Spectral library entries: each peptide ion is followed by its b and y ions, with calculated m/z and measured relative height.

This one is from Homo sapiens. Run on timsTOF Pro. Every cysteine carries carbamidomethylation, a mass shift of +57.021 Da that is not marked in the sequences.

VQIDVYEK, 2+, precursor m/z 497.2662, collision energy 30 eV
228.134	43	b2+
276.155	22	y2+
341.218	32	b3+
439.219	100	y3+
538.287	31	y4+
555.314	61	b5+
653.314	59	y5+
766.398	59	y6+
894.457	35	y7+

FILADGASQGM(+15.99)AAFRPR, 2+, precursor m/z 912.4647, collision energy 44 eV
261.160	94	b2+
272.172	64	y2+
445.281	59	b4+
575.341	60	y4+
617.329	36	b6+
646.378	94	y5+
688.366	66	b7+
903.457	83	b9+
921.472	81	y8+
960.479	49	b10+
1249.588	100	b13+

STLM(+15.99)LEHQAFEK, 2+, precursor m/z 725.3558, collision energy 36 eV
276.155	61	y2+
302.171	100	b3+
423.224	36	y3+
449.206	75	b4+
494.261	53	y4+
562.291	22	b5+
622.320	26	y5+
691.333	46	b6+
759.378	44	y6+
828.392	38	b7+
888.421	62	y7+
1001.505	36	y8+
1027.488	10	b9+
1148.541	52	y9+
1174.556	38	b10+

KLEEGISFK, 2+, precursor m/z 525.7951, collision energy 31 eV
294.181	40	y2+
371.229	90	b3+
381.213	96	y3+
500.271	27	b4+
551.319	20	y5+
557.293	30	b5+
680.361	48	y6+
757.409	50	b7+
809.404	100	y7+
904.477	10	b8+
922.488	21	y8+

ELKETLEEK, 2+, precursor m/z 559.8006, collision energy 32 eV
243.134	53	b2+
276.155	100	y2+
371.229	32	b3+
405.198	98	y3+
500.271	30	b4+
518.282	63	y4+
601.319	18	b5+
714.403	23	b6+
843.446	17	b7+
989.551	40	y8+

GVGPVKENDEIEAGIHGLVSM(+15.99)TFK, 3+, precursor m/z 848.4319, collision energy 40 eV
214.119	25	b3+
294.181	20	y2+
395.229	20	y3+
410.240	32	b5+
513.249	27	b10++
518.268	100	y9++
538.335	23	b6+
542.264	19	y4+
569.791	46	b11++
574.810	24	y10++
603.321	36	y11++
629.296	28	y5+
634.312	14	b12++
638.840	17	y12++
667.377	27	b7+
698.341	14	b14++
703.361	22	y13++
728.365	30	y6+
759.903	36	y14++
781.420	14	b8+
823.413	21	b16++
824.424	31	y15++
841.449	18	y7+
851.923	20	b17++
896.447	10	b9+
898.470	9	y8+
908.465	32	b18++
938.959	11	y17++
958.000	29	b19++
1001.516	31	b20++
1003.480	17	y18++
1025.490	19	b10+
1035.529	11	y9+
1067.528	21	y19++
1117.062	14	y20++
1125.557	33	b22++
1138.574	9	b11+
1194.099	17	y22++
1205.635	15	y11+
1267.616	5	b12+
1276.672	26	y12+
1395.675	5	b14+

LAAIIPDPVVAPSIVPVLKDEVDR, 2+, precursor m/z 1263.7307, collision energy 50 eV
256.166	64	b3+
369.250	100	b4+
482.334	82	b5+
694.413	41	b7+
874.463	46	y7+
890.535	14	b9+
1060.640	15	b11+
1282.737	59	y11+
1537.858	28	y14+

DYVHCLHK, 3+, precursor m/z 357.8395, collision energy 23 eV
279.147	61	y4++
284.172	73	y2+
347.676	70	y5++
397.256	34	y3+
557.286	100	y4+
694.345	53	y5+
793.414	79	y6+

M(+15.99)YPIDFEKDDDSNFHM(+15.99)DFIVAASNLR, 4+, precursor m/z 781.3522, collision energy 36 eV
311.106	25	b2+
365.714	15	y7++
402.246	15	y3+
408.159	26	b3+
489.278	20	y4+
521.243	23	b4+
553.304	17	y10++
560.315	30	y5+
631.352	100	y6+
636.270	15	b5+
693.282	14	b11++
695.351	34	y12++
730.421	86	y7+
768.885	13	y13++
825.906	13	y14++
843.505	14	y8+
869.422	11	y15++
912.381	15	b7+
926.936	18	y16++
935.883	4	b15++
984.449	17	y17++
990.573	7	y9+
1009.401	14	b16++
1041.963	37	y18++
1105.600	18	y10+
1106.010	9	y19++
1140.448	10	b18++
1170.532	16	y20++
1196.990	23	b19++
1252.635	7	y11+
1301.579	15	y22++
1358.121	8	y23++

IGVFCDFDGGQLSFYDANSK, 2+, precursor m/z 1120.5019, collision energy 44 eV
270.181	52	b3+
348.188	58	y3+
417.250	34	b4+
419.225	100	y4+
534.252	49	y5+
577.280	39	b5+
692.307	35	b6+
697.315	43	y6+
839.376	43	b7+
844.384	71	y7+
931.416	75	y8+
954.403	57	b8+
1044.500	20	y9+
1068.446	59	b10+
1172.558	42	y10+
1196.504	46	b11+
1286.601	24	y12+
1309.588	33	b12+
1401.628	10	y13+
1548.697	17	y14+
1663.724	29	y15+

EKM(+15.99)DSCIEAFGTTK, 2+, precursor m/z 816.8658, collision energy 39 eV
248.160	64	y2+
258.145	60	b2+
405.180	95	b3+
406.230	73	y4+
520.207	70	b4+
553.298	99	y5+
607.239	48	b5+
624.335	100	y6+
753.378	99	y7+
767.270	39	b6+
866.462	21	y8+
1009.396	10	b8+
1026.492	41	y9+
1080.434	41	b9+
1113.525	25	y10+
1227.502	22	b10+
1228.551	68	y11+
1375.587	34	y12+